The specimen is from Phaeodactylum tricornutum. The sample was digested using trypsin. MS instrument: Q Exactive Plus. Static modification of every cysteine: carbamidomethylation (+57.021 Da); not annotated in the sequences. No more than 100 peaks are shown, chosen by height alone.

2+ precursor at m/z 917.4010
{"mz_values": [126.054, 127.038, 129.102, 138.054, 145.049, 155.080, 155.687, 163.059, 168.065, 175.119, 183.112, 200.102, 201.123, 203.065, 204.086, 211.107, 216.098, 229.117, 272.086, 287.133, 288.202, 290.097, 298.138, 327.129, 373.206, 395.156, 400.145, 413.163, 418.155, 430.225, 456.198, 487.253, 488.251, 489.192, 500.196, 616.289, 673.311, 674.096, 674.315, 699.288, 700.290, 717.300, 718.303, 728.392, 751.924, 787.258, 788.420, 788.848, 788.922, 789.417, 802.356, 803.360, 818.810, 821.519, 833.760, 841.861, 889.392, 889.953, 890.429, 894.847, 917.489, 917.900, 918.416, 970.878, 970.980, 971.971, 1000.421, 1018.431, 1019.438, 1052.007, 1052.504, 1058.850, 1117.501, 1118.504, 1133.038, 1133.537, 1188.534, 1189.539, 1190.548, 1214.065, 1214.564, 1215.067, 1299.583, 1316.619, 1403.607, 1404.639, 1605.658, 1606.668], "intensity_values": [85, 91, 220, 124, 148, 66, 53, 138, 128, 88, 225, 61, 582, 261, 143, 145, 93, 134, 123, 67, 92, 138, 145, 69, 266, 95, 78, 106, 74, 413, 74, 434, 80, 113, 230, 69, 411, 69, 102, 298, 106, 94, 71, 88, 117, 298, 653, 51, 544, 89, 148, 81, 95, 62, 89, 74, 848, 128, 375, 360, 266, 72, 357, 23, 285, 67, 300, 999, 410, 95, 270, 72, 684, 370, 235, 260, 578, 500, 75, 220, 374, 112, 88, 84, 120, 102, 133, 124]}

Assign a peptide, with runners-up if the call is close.
1. EVSDSQAVESEGEGGPEK: 99%

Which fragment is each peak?
m/z 1018.43: y10
m/z 889.39: y9
m/z 1117.50: y11
m/z 201.12: a2
m/z 1188.53: y12
m/z 1189.54: y12 isotope
m/z 487.25: y5
m/z 430.23: y4
m/z 673.31: y7
m/z 1019.44: y10 isotope
m/z 1118.50: y11 isotope
m/z 1000.42: y10-H2O
m/z 699.29: b7-H2O
m/z 373.21: y3
m/z 203.07: internal SD
m/z 500.20: b5-H2O
m/z 129.10: y1-H2O
m/z 802.36: y8
m/z 211.11: b2-H2O
m/z 298.14: b3-H2O
m/z 290.10: internal SDS
m/z 229.12: b2
m/z 1605.66: y16
m/z 1606.67: y16 isotope
m/z 272.09: internal SDS-H2O
m/z 1403.61: y14
m/z 413.16: b4-H2O
m/z 700.29: b7-H2O isotope
m/z 674.32: y7 isotope
m/z 717.30: b7
m/z 216.10: internal SQ
m/z 1299.58: y13-NH3
m/z 1316.62: y13
m/z 803.36: y8 isotope
m/z 1190.55: y12 2nd isotope
m/z 418.16: internal SDSQ
m/z 718.30: b7 isotope
m/z 616.29: y6
m/z 287.13: internal SQA
m/z 155.08: internal GP
m/z 200.10: internal QA

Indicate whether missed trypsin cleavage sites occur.
No.

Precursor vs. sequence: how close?
The m/z calculates to 917.4029, so the error is -2.0 ppm.

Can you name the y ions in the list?
y3, y4, y5, y6, y7, y8, y9, y10, y11, y12, y13, y14 and y16.